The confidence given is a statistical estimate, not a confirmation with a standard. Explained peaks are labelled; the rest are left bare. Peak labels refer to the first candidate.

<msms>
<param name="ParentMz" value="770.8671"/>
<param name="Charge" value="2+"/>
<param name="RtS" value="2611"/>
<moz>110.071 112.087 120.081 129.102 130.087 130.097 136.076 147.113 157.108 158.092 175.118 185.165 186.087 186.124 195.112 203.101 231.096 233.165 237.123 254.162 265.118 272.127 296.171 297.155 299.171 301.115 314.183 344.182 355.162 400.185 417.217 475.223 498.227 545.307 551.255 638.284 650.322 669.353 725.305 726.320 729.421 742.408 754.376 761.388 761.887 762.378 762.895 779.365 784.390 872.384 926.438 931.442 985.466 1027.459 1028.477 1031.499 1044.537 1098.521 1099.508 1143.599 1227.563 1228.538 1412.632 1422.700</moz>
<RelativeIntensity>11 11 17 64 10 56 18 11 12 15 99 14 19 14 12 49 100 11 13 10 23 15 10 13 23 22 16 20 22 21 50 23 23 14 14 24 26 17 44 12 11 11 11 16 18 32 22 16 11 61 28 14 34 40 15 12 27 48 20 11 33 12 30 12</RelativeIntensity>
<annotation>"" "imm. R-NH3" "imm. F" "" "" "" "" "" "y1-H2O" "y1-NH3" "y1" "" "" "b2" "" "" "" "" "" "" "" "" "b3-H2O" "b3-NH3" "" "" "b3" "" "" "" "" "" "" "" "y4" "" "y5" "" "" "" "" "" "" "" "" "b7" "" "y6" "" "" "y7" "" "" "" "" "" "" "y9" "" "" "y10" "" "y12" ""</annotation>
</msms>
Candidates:
1. KGQEATFEVFNDR - secure
PTMs: none; Elemental formula: C67H101N19O23; Share of listed intensity explained: 28%; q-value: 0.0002; Source protein: Uncharacterized protein (NITMOv2_2093, A0A0K2GC31); Location: 44-56

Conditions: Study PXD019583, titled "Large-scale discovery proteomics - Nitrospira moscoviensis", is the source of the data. Taxon: Nitrospira moscoviensis. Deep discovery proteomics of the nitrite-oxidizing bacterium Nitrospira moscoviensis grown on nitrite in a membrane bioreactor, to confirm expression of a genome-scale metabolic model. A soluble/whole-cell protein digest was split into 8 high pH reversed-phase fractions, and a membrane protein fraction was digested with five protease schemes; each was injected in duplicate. Sample conditions: run type: fraction series; strain: M-1; genome: NZ_CP011801.1; material: cells; medium: NOB mineral salts medium with nitrite; setting: membrane bioreactor, steady state; extract: soluble protein fraction, high pH reversed-phase fractionated; fraction: high pH fraction 3. The digestion used trypsin. Instrument = Q Exactive.